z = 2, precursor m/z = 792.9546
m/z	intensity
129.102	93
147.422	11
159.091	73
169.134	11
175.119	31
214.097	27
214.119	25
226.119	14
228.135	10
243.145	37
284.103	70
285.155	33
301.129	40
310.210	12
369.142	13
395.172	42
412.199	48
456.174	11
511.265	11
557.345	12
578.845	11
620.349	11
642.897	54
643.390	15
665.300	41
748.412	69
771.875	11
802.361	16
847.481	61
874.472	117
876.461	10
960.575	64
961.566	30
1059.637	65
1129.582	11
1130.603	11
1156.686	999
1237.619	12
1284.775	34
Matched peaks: {"y1 +R": 175.119, "y5": 620.349, "y6 +Q": 748.412, "y7 +V": 847.481, "y8 +L": 960.575, "y9 +V": 1059.637, "y10 +P": 1156.686, "y10^2+": 578.845, "y11 +K": 1284.775, "y11^2+": 642.897, "b2 +WN": 301.129, "b2-NH3": 284.103, "b3-NH3": 412.199, "int VQ": 228.135, "int NK": 243.145, "int PVL": 310.210, "imm(W)": 159.091}
Shortlist:
1) WNKPVLVQQAFVR - 99%
PTMs: none | Monoisotopic mass: 1583.8936 Da | Intensity explained: 75% | Bonds covered: 8 of 12 | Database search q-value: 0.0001 | From protein: Dolichyl-diphosphooligosaccharide--protein glycosyltransferase subunit 2 (LOC113496346, A0A7E5VSK8) | Species: Trichoplusia ni | Neutral mass: 1583.895 Da | Order taken from the database: W1-N2, Q9-V12

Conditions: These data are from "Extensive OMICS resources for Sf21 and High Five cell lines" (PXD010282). The study covers Spodoptera frugiperda and Trichoplusia ni. Experimental condition: strain: High Five; material: cells; extract: tryptic peptides, high pH reversed-phase prefractionated; method: MaxQuant Andromeda peak list, HCD FTMS. The peptides result from digestion with trypsin. Fragments with a clear isotope pattern were recalculated as singly charged ions.